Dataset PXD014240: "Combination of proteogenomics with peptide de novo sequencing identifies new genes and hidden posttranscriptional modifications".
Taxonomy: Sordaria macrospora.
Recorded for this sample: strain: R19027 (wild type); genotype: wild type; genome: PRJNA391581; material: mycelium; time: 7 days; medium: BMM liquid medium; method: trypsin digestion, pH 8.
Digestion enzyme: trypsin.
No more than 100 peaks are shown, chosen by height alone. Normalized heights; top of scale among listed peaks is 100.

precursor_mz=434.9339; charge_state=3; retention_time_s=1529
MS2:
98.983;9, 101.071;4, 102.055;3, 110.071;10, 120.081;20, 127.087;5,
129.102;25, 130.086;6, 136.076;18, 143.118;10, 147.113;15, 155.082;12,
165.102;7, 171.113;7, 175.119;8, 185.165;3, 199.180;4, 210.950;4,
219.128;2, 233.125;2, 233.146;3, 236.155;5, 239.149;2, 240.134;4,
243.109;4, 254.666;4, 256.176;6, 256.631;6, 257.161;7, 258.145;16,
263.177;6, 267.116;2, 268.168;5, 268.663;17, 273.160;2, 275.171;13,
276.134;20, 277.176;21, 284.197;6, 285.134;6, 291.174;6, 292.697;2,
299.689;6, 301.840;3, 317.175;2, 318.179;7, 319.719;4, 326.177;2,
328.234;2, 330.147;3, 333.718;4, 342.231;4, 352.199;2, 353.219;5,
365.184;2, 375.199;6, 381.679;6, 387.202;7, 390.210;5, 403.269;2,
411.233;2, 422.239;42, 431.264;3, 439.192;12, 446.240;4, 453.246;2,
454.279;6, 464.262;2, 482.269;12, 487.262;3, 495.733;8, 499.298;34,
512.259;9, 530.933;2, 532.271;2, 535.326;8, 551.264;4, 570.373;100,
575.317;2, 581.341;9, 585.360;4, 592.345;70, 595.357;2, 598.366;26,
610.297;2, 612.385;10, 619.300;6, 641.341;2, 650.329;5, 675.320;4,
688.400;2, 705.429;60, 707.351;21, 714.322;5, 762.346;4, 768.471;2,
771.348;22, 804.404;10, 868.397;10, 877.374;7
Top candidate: KKGNAVLGIFQK, 99%
PTMs: none
Molecular formula: C60H103N17O15
Calculated mass: 1301.7820 Da
Precursor error: -1.6 ppm
Matched intensity: 59%
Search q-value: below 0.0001
From protein: Fatty acid synthase subunit alpha (SMACR_00841, A0A8S8ZM27)
Species: Sordaria macrospora
Neutral mass: 1301.780 Da
Order not shown by the fragments: G3-A5
Fragment assignments:
* 101.071 = imm Q
* 120.081 = imm F
* 129.102 = b2++
* 130.086 = y1-NH3
* 143.118 = internal AV-CO
* 147.113 = y1
* 171.113 = internal AV
* 243.109 = internal GNA
* 257.161 = y2-H2O
* 258.145 = y2-NH3
* 268.168 = y4++
* 275.171 = y2
* 276.134 = internal FQ
* 284.197 = internal AVL
* 291.174 = b6-NH3++
* 299.689 = b6++
* 318.179 = internal GIF
* 353.219 = y6++
* 411.233 = b4-NH3
* 422.239 = y3
* 431.264 = internal LGIF
* 446.240 = internal GIFQ
* 482.269 = b5-NH3
* 499.298 = b5
* 535.326 = y4
* 570.373 = a6
* 575.317 = y5-NH3
* 581.341 = b6-NH3
* 592.345 = y5
* 598.366 = b6
* 688.400 = y6-NH3
* 705.429 = y6
* 768.471 = b8
Likely also present: EALLDSYHAER [z=3] - y1 175.119, y3 375.199, y4 512.259, y5 675.320, y7 877.374